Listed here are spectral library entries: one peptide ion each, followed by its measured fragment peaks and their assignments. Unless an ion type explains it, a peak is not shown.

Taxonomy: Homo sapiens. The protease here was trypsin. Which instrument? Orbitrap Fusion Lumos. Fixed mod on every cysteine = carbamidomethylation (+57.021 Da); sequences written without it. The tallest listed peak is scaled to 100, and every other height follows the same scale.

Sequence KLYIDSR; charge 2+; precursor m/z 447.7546
101.107	5	a1
136.075	5	imm Y
158.092	2	y1-NH3
175.119	7	y1
214.191	3	a2
224.175	5	b2-H2O
225.160	6	b2-NH3
242.186	7	b2
244.138	1	y2-H2O
245.124	4	y2-NH3
249.160	6	int. LY-CO
262.151	91	y2
277.155	5	int. LY
360.151	5	y3-NH3
377.179	9	y3
377.255	2	a3
387.240	2	b3-H2O
388.225	2	b3-NH3
392.181	3	int. YID
405.250	3	b3
438.746	2	precursor-H2O²⁺
439.243	4	precursor-NH3²⁺
473.240	1	y4-NH3
490.262	19	y4
616.336	2	b5-NH3
633.358	5	b5
636.304	2	y5-NH3
653.325	100	y5
748.397	2	y6-H2O
766.409	70	y6
Confidence: almost certain